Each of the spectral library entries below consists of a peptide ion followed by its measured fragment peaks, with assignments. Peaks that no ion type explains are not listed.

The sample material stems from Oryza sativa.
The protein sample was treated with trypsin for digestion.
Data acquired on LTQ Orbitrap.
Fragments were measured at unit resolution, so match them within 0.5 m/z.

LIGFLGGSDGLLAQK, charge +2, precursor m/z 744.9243
346.26 13 y3
403.29 7 a4
431.27 14 b4
459.54 13 y4
460.64 5 y4 M+1
530.07 11 y11 2+
544.23 20 b5
601.55 15 b6
629.26 15 y6
631.80 12 y13 2+
727.56 18 b8-H2O or y7-NH3
831.55 5 y8
860.39 6 b9
917.33 8 b10
945.57 100 y10
1030.68 10 b11
1058.64 44 y11
1262.53 26 y13
1342.71 6 b14
Estimated confidence: 99%

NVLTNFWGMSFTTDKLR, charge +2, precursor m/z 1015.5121
327.21 5 b3
416.41 24 y3
531.40 9 y4
672.37 11 b6-NH3
673.46 5 b6-NH3 M+1
689.49 8 b6
690.50 5 b6 M+1
733.49 22 y6
734.57 5 y6 M+1
801.93 12 y13 2+
852.39 30 y14 2+
858.42 10 b7-NH3
875.39 13 b7
876.36 8 b7 M+1
880.41 21 y7
881.43 4 y7 M+1
899.96 11 y15-H2O 2+
909.14 64 y15 2+
915.52 5 b8-NH3
932.52 10 b8
967.46 49 y8
968.54 21 y8 M+1
1046.49 7 b9-NH3
1098.52 26 y9
1099.63 7 y9 M+1
1133.38 6 b10-NH3
1137.58 7 y10-H2O
1155.61 100 y10
1156.67 51 y10 M+1
1341.67 99 y11
1342.76 32 y11 M+1
1488.69 34 y12
1489.75 12 y12 M+1
1585.78 6 y13-NH3
1602.69 19 y13
1603.70 16 y13 M+1
1686.83 4 y14-NH3
1703.76 21 y14
1704.82 13 y14 M+1
1816.85 8 y15
1817.81 5 y15 M+1
1855.78 8 b16
1856.75 5 b16 M+1
Estimated confidence: 99%